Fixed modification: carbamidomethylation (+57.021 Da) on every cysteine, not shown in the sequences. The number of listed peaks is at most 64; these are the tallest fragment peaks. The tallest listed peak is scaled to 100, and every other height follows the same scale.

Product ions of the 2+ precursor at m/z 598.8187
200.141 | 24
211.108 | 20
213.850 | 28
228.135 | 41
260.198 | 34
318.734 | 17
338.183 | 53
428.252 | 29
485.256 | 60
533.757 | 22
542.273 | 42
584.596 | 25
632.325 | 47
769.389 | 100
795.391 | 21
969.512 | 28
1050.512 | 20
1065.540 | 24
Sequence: LNK[Lactyl]HEENLK
Confidence: 75%
Labelled peaks: 769.389 -> y6, 485.256 -> y7++, 338.183 -> internal-K[Lactyl]H, 632.325 -> y5, 542.273 -> y8++, 228.135 -> b2, 260.198 -> y2, 428.252 -> b3, 969.512 -> y7, 200.141 -> a2, 1065.540 -> y8-H2O, 533.757 -> y8-NH3++, 1050.512 -> b8, 211.108 -> b2-NH3

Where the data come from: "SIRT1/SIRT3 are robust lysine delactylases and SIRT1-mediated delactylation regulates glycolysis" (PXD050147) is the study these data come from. Sample from Homo sapiens. The sample: strain: HepG2; material: cells; health: hepatoblastoma; genotype: SIRT1 knockout; extract: lysine lactylation peptide enrichment (pan anti-Kla). Proteolysis: trypsin. Instrument = Q Exactive HF; fragmentation = HCD.